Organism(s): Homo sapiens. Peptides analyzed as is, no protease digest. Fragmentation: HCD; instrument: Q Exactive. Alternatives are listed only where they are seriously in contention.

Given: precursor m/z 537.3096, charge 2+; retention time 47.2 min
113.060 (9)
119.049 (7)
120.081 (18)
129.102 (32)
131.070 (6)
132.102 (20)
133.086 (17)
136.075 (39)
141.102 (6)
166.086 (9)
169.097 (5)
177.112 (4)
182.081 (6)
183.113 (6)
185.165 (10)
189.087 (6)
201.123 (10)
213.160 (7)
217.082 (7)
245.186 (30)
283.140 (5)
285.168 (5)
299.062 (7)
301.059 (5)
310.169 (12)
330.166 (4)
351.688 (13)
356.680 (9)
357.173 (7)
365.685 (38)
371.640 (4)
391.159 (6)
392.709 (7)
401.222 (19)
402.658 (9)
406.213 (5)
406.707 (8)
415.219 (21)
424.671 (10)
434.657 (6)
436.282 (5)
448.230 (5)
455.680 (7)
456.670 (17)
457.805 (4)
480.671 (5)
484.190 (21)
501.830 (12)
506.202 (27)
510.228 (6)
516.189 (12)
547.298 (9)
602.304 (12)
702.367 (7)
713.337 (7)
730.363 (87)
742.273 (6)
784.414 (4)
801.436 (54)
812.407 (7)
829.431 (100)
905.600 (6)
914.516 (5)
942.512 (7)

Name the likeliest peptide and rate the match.
QRYPGQVIL
Probability: 99%

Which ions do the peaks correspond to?
b7 = 829.431; b6 = 730.363; a7 = 801.436; immonium Y = 136.075; b6++ = 365.685; y2 = 245.186; b7++ = 415.219; y1 = 132.102; b5 = 602.304; VI-CO internal = 185.165; b6-H2O++ = 356.680; b7-NH3++ = 406.707; b6-NH3 = 713.337; b6-NH3++ = 357.173; b8 = 942.512; b7-NH3 = 812.407; VI internal = 213.160; a6 = 702.367; b7-H2O++ = 406.213; b3 = 448.230; b2 = 285.168; a8 = 914.516; PGQ internal = 283.140

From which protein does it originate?
Junction-mediating and -regulatory protein (JMY, Q8N9B5), residues 688 to 696.